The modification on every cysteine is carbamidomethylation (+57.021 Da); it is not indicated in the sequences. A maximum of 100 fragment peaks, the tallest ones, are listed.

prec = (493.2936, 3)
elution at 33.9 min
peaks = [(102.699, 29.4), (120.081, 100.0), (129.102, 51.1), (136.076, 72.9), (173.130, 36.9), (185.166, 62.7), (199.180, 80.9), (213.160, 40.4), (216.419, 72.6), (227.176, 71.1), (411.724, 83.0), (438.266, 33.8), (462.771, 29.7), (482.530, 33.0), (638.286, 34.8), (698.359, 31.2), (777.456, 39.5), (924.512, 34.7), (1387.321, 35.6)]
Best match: ILVLDFPLEYKK, 90%
Molecular formula: C73H116N14O18
Monoisotopic mass: 1476.8592 Da
Mass error: -0.2 ppm
Explained intensity: 63%
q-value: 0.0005
From protein: T-complex protein 1 subunit gamma (H312_01014, A0A059F3Q1)
Species: Anncaliia algerae
Order taken from the database: V3-D5, P7-E9, Y10-K12
Ions assigned: imm(F) 120.08; y1-H2O 129.10; imm(Y) 136.08; LV-CO internal 185.17; a2 199.18; LV internal 213.16; b2 227.18; y3 438.27; y7 2+ 462.77; y6 777.46; y7 924.51

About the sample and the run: The sample originates from Anncaliia algerae. Recorded for this sample: material: purified polar tubes from germinated spores; extract: sequential extract: 2.5% SDS, then 2.5% SDS with 100 mM DTT. Protease: trypsin. MS2 spectra: HCD, acquired on Q Exactive HF.